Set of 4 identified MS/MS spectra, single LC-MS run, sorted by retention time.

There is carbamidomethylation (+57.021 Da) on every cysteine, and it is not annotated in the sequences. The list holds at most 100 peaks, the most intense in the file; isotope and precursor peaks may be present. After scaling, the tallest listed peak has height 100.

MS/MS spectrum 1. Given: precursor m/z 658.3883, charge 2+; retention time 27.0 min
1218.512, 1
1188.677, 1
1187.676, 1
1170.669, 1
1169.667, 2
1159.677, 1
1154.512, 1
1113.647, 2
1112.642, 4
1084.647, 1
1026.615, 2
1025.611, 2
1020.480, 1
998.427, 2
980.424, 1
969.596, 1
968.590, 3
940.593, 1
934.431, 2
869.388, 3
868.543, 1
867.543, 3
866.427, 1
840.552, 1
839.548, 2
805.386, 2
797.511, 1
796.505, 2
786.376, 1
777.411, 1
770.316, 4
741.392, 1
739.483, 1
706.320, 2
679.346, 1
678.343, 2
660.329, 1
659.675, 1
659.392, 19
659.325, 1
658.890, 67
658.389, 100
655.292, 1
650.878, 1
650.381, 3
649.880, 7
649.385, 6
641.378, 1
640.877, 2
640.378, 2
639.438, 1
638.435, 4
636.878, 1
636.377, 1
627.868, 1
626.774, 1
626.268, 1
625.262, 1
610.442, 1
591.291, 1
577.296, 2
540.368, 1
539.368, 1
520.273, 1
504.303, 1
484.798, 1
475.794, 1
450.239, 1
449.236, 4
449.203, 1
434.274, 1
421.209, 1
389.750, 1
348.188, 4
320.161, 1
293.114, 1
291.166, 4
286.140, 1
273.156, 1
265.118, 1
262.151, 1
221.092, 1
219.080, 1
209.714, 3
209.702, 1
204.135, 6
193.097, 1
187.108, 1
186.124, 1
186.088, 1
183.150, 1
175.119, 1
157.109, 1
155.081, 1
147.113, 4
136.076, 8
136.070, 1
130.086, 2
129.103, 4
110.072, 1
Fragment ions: 147.113 y1, 204.135 y2, 291.166 y3, 348.188 y4, 449.236 y5, 520.273 y6, 577.296 y7, 678.343 y8, 777.411 y9, 1159.677 y13, 539.368 b5, 638.435 b6, 739.483 b7, 796.505 b8, 867.543 b9, 434.274 b9++, 968.590 b10, 484.798 b10++, 1025.611 b11, 1112.642 b12, 1169.667 b13, 129.103 y1-H2O, 130.086 y1-NH3, 186.124 y2-H2O, 187.108 y2-NH3, 273.156 y3-H2O, 1084.647 y12-H2O, 389.750 b8-H2O++, 475.794 b10-H2O++, 504.303 b11-H2O++, 610.442 a6, 839.548 a9, 940.593 a10, 649.385 precursor-H2O++, 649.880 precursor-NH3++, 658.389 precursor++, 450.239 y5 isotope, 540.368 b5 isotope, 639.438 b6 isotope, 650.381 precursor-NH3++ isotope, 650.878 precursor-NH3++ 2nd isotope, 658.890 precursor++ isotope, 659.392 precursor++ 2nd isotope, 679.346 y8 isotope, 797.511 b8 isotope, 840.552 a9 isotope, 868.543 b9 isotope, 969.596 b10 isotope, 1026.615 b11 isotope, 1113.647 b12 isotope, 1170.669 b13 isotope
Ranking:
1. RGLVIVTGATGSGK (0.99)
PTMs: none
Protein match: PilT/PilU family type 4a pilus ATPase (pilU, Q0K743)
Measured neutral mass: 1314.762 Da

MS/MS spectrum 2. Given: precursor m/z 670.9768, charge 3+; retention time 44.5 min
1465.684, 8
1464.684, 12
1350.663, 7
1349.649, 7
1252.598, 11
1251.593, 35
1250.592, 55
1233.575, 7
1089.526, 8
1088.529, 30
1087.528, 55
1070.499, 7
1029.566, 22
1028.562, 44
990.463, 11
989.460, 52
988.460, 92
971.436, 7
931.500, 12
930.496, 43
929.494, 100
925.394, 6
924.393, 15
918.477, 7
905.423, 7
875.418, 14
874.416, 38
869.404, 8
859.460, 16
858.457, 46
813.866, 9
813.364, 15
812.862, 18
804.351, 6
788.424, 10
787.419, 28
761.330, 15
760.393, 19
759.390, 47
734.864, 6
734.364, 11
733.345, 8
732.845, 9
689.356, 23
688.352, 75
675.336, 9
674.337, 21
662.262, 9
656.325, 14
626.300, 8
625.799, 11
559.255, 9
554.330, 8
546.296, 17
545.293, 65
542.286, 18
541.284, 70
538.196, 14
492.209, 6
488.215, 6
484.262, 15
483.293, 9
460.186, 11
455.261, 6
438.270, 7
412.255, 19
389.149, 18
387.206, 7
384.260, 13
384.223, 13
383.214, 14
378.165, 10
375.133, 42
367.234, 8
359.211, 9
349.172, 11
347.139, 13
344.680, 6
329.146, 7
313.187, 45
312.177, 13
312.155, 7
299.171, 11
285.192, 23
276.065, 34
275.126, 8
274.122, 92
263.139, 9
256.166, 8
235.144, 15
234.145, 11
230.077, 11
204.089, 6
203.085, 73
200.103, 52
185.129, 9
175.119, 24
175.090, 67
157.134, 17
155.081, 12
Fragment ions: 175.119 y1, 312.177 y2, 383.214 y3, 484.262 y4, 541.284 y5, 688.352 y6, 344.680 y6++, 759.390 y7, 874.416 y8, 988.460 y9, 1087.528 y10, 1250.592 y11, 625.799 y11++, 1349.649 y12, 1464.684 y13, 732.845 y13++, 812.862 y14++, 869.404 y15++, 203.085 b2, 274.122 b3, 387.206 b4, 662.262 b6, 761.330 b7, 924.393 b8, 971.436 y9-NH3, 1070.499 y10-NH3, 804.351 y14-NH3++, 175.090 a2, 359.211 a4, 157.134 internal-AL-CO, 185.129 internal-AL, 230.077 internal-ND, 235.144 internal-VY-CO, 256.166 internal-AAL, 263.139 internal-VY, 276.065 internal-CD, 329.146 internal-VND, 375.133 internal-CDV, 378.165 internal-DVY, 389.149 internal-LCD, 460.186 internal-ALCD, 488.215 internal-LCDV, 492.209 internal-YVND, 538.196 internal-CDVY, 204.089 b2 isotope, 275.126 b3 isotope, 542.286 y5 isotope, 626.300 y11++ isotope, 689.356 y6 isotope, 733.345 y13++ isotope, 760.393 y7 isotope, 813.364 y14++ isotope, 813.866 y14++ 2nd isotope, 875.418 y8 isotope, 925.394 b8 isotope, 989.460 y9 isotope, 990.463 y9 2nd isotope, 1088.529 y10 isotope, 1089.526 y10 2nd isotope, 1251.593 y11 isotope, 1252.598 y11 2nd isotope, 1350.663 y12 isotope, 1465.684 y13 isotope
Ranking:
1. MAALCDVYVNDAFGTAHR (0.99)
PTMs: only the fixed ones
Measured neutral mass: 2009.909 Da

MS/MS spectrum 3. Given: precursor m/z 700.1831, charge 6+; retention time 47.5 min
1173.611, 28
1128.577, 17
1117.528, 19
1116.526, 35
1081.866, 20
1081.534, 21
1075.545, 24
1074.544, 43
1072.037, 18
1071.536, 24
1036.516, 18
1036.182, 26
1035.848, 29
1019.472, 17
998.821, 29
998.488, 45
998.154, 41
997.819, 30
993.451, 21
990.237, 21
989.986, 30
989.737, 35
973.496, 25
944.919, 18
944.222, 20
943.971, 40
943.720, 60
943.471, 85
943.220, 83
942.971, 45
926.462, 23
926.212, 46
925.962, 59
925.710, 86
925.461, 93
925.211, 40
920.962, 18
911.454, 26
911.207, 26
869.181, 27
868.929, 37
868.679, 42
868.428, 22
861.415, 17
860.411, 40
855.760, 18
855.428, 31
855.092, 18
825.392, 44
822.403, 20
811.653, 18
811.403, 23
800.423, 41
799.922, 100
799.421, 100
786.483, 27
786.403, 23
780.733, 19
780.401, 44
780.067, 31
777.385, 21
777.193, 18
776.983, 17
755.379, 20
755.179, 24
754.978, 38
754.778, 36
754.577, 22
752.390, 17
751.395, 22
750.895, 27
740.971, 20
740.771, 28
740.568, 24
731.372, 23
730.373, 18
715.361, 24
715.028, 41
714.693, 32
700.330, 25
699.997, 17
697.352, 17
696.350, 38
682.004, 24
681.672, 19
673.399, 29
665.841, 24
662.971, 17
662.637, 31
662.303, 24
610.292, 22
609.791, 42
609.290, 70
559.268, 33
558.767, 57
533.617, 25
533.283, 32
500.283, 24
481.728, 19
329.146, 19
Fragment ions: 696.350 y6, 825.392 y7, 481.728 y8++, 1019.472 y9, 1116.526 y10, 558.767 y10++, 609.290 y11++, 855.092 y23+++, 997.819 y27+++, 559.268 y10++ isotope, 609.791 y11++ isotope, 610.292 y11++ 2nd isotope, 697.352 y6 isotope, 855.428 y23+++ isotope, 855.760 y23+++ 2nd isotope, 998.154 y27+++ isotope, 998.488 y27+++ 2nd isotope, 998.821 y27+++ 3rd isotope, 1117.528 y10 isotope
Ranking:
1. VAAGEAGGITQHIGAYHVETDRGVITFLDTPGHEAFTAMR (0.90)
PTMs: none
Protein match: Translation initiation factor IF-2 (infB, Q0K9B9)
Measured neutral mass: 4195.055 Da
Probable second peptide in the scan: ILVTIEDGVADVR/2 at m/z 700.39, with 731.372 y7, 860.411 y8, 973.496 y9, 1074.544 y10, 1173.611 y11

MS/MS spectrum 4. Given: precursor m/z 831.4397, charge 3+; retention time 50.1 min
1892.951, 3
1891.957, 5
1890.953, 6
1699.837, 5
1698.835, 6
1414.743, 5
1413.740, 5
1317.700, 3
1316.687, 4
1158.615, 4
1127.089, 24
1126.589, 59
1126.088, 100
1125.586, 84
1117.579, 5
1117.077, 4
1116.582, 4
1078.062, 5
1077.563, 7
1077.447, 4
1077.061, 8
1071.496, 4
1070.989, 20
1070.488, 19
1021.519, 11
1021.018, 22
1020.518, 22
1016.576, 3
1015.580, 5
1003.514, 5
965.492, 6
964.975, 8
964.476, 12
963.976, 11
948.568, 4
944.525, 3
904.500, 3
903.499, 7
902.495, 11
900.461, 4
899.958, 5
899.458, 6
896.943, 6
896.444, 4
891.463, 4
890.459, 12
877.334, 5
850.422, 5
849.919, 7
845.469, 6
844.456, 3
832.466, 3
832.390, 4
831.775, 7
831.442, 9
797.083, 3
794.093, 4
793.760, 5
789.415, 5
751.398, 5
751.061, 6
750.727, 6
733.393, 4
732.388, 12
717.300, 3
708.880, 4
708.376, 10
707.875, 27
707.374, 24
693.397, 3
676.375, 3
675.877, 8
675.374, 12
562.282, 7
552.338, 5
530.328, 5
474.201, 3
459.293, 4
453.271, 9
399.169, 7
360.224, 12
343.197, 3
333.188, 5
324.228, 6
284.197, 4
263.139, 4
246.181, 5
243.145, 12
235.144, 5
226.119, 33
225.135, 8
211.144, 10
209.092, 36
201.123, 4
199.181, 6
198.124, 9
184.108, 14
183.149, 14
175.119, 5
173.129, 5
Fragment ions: 246.181 y2, 360.224 y3, 459.293 y4, 530.328 y5, 693.397 y6, 948.568 y8, 1698.835 y14, 849.919 y14++, 899.458 y15++, 963.976 y16++, 1020.518 y17++, 1077.061 y18++, 1125.586 y19++, 750.727 y19+++, 243.145 b2, 343.197 y3-NH3, 1116.582 y19-H2O++, 225.135 b2-H2O, 226.119 b2-NH3, 831.442 precursor+++, 324.228 internal-PIL, 453.271 internal-PILE, 552.338 internal-PILEV, 751.061 y19+++ isotope, 751.398 y19+++ 2nd isotope, 831.775 precursor+++ isotope, 850.422 y14++ isotope, 899.958 y15++ isotope, 900.461 y15++ 2nd isotope, 964.476 y16++ isotope, 964.975 y16++ 2nd isotope, 1021.018 y17++ isotope, 1021.519 y17++ 2nd isotope, 1077.563 y18++ isotope, 1078.062 y18++ 2nd isotope, 1117.077 y19-H2O++ isotope, 1117.579 y19-H2O++ 2nd isotope, 1126.088 y19++ isotope, 1126.589 y19++ 2nd isotope, 1127.089 y19++ 3rd isotope, 1699.837 y14 isotope
Ranking:
1. NKPILEVTEEEFDRVYAVNVK (0.99)
PTMs: none
Protein match: SDR family oxidoreductase (H16_A0743, Q0KDN0)
Measured neutral mass: 2491.297 Da

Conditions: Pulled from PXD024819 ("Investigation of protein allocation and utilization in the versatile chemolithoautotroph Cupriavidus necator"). Organism: Cupriavidus necator H16. Conditions of this sample: strain: H16 (DSM 428); genome: GCA_000009285.2; material: whole cells; setting: chemostat steady state; medium: minimal medium, ammonium limitation (fructose carbon source); dilution rate: 0.20 per hour. Digestion protease: trypsin. Mass spectrometer: Q Exactive HF. Fragmentation method: HCD.